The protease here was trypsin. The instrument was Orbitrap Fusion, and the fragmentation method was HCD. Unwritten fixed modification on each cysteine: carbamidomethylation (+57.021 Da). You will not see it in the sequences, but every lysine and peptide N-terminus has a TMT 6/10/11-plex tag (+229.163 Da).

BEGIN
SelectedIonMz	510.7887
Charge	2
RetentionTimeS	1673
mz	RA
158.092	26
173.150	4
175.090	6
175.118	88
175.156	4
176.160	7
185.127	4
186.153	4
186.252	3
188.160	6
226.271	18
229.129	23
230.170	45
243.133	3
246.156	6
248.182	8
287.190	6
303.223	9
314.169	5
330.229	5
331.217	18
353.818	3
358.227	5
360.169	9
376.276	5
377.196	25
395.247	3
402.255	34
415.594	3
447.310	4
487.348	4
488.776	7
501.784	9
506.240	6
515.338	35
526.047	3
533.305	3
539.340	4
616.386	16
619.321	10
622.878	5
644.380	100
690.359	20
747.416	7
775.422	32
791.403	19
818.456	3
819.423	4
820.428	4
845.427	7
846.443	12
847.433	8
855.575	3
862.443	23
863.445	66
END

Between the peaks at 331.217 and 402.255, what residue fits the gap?
The spacing comes out at 71.038. That corresponds to alanine (A), residue mass 71.037.

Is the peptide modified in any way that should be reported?
None.

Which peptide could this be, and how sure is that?
TALEMAR (near certain)

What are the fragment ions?
y1-NH3 158.092 | y1 175.118 | internal AL 185.127 | y2-NH3 229.129 | tag ion 230.170 | internal LE 243.133 | y2 246.156 | a1 303.223 | internal ALE 314.169 | b1 331.217 | y3-NH3 360.169 | y3 377.196 | b2 402.255 | p-H2O^2 501.784 | y4 506.240 | b3 515.338 | a4 616.386 | y5 619.321 | b4 644.380 | y6 690.359 | b5 775.422

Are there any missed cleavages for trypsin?
The peptide contains none.